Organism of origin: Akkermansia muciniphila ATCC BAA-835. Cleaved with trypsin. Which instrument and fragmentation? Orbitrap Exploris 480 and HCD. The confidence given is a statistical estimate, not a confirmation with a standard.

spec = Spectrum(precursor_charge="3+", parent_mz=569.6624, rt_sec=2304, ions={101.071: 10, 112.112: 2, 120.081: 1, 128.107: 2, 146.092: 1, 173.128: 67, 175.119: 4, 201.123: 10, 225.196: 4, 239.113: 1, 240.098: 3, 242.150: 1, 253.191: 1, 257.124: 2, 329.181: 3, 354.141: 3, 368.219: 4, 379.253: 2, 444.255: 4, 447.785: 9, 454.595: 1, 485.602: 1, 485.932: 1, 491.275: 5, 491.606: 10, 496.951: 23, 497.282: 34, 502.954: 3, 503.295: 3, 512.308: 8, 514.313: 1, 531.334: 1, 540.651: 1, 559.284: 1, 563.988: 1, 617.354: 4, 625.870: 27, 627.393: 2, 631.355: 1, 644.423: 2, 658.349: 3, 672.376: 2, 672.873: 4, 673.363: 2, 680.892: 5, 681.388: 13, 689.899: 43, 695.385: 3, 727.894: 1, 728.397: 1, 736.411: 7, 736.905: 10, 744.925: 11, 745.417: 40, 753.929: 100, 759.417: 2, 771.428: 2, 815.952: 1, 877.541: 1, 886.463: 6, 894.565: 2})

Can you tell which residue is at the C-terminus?
It is arginine (R).

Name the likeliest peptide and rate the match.
SIQQNLEHILSRIR
Posterior probability: 0.99
Competing matches: none close

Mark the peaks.
mz,ion
753.93,y_12^2
173.13,a_2
689.90,y_11^2
745.42,y_12-NH3^2
625.87,y_10^2
681.39,y_11-NH3^2
744.93,y_12-H2O^2
201.12,b_2
101.07,Imm-Q
447.79,y_7^2
512.31,y_8^2
680.89,y_11-H2O^2
175.12,y_1
617.35,y_10-NH3^2
329.18,b_3
503.30,y_8-H2O^2
502.95,y_12^3
257.12,int QQ
894.57,y_7
627.39,y_5-NH3
644.42,y_5
379.25,y_6^2
540.65,y_13^3
514.31,y_4-NH3
242.15,int IQ
877.54,y_7-NH3
563.99,precursor-NH3^3
531.33,y_4